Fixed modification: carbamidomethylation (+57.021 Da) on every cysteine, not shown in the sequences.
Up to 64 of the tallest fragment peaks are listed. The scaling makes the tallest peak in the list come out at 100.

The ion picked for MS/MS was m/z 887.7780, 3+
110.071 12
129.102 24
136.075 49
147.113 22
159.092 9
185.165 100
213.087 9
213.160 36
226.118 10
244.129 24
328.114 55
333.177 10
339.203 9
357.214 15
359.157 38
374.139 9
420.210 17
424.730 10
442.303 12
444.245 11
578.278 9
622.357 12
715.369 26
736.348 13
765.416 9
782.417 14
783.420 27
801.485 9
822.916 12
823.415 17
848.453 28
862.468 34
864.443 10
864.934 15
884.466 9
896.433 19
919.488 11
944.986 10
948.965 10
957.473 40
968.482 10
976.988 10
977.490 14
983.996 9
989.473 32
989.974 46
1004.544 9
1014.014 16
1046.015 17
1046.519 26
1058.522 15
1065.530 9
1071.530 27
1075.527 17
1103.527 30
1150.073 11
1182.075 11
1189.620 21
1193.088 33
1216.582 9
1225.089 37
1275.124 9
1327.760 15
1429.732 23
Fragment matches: a2 (185.165), y18 2+ iso1 (989.974), y18-CH4SO 2+ (957.473), int. SGVD (359.157), y23 2+ (1225.089), b2 (213.160), y23-CH4SO 2+ (1193.088), y18 2+ (989.473), y20 2+ (1103.527), y20-CH4SO 2+ (1071.530), y14 2+ (715.369), y19 2+ iso1 (1046.519), int. VSG (244.129), y1-H2O (129.102), y14 (1429.732), y1 (147.113), y17 2+ (896.433), y4 (420.210), y16 2+ iso1 (823.415), y19 2+ (1046.015), y11 (1075.527), y19-CH4SO 2+ (1014.014), b4 (357.214), y8 (736.348), y16 2+ (822.916), y3 (333.177), int. VSG-H2O (226.118), b4-H2O (339.203), y23-NH3 2+ (1216.582), immonium W (159.092), y6 (578.278)
Leading candidate: LVSGVDIWM[+15.9949]NTPTRPLEASGTSGEK
Estimated probability: 0.99
Elemental formula: C114H185N31O40S
Theoretical neutral mass: 2660.3116 Da
Share of listed intensity explained: 60%
Bonds covered: 14 of 24
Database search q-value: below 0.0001
Neutral mass: 2660.312 Da
Residues the ladder does not order: L1-V2, S3-G4, N10-T11, P12-R14, P15-E17, A18-S19, G20-T21, G23-E24

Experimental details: The sample under study is from Prevotella intermedia ATCC 25611 = DSM 20706. Sample details: strain: ATCC 25611; medium: brain-heart infusion and tryptic soy broth with hemin, vitamin K and cysteine; time: 24 h growth. The digest was prepared with trypsin. Run on Orbitrap Fusion Lumos.